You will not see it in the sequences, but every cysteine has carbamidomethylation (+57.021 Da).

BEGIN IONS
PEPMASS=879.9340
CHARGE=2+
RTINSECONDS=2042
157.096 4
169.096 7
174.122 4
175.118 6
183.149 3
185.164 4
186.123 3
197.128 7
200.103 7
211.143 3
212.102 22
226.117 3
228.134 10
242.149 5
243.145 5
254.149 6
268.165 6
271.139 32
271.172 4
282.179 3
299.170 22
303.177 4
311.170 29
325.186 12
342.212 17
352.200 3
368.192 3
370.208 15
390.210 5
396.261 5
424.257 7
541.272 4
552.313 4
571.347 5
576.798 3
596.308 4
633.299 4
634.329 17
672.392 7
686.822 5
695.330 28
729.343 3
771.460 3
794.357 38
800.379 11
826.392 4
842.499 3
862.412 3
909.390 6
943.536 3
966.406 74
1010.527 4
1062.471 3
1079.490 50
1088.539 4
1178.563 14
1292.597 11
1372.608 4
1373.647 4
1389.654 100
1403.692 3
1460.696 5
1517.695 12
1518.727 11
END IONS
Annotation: y(1) (175.118); y(2) (303.177); y(3) (390.210); y(5) (634.329); y(6) (794.357); y(7) (909.390); y(8) (966.406); y(9) (1079.490); y(10) (1178.563); y(11) (1292.597); y(12) (1389.654); y(12)^2 (695.330); y(13) (1460.696); y(14) (1517.695); b(3) (242.149); b(4) (299.170); b(5) (370.208); y(9)-NH3 (1062.471); y(12)-NH3^2 (686.822); y(15)-NH3^2 (800.379); b(5)-H2O (352.200); a(5) (342.212); internal VG (157.096); internal AP (169.096); internal PN (212.102); internal GAP (226.117); internal AVG (228.134); internal PNV (311.170); internal VGAP (325.186); internal PNVL (424.257)
Peptide call: AAVGAPNVLGDCPFSQR
Assignment confidence: 99%
Could also be: n/a
Mods: only the fixed ones
Molecular formula: C75H119N23O24S
Theoretical neutral mass: 1757.8519 Da
Mass error: +0.9 ppm
Measured neutral mass: 1757.853 Da

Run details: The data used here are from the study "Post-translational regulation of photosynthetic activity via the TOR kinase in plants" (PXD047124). Sampled organism(s): Nicotiana benthamiana. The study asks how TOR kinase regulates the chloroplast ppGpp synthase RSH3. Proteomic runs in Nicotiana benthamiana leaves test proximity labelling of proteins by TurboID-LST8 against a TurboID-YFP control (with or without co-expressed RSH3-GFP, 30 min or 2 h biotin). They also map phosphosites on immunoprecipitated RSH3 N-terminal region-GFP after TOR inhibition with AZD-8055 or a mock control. Agroinfiltrated leaves; biotin-labelled proteins enriched on streptavidin beads, or GFP-fusions immunoprecipitated with anti-GFP nanobody beads; on-bead or S-trap trypsin digestion; C18 nanoLC, Q Exactive Plus positive mode, top-10 DDA. Protein cleavage by trypsin. Precursor fragmentation: HCD.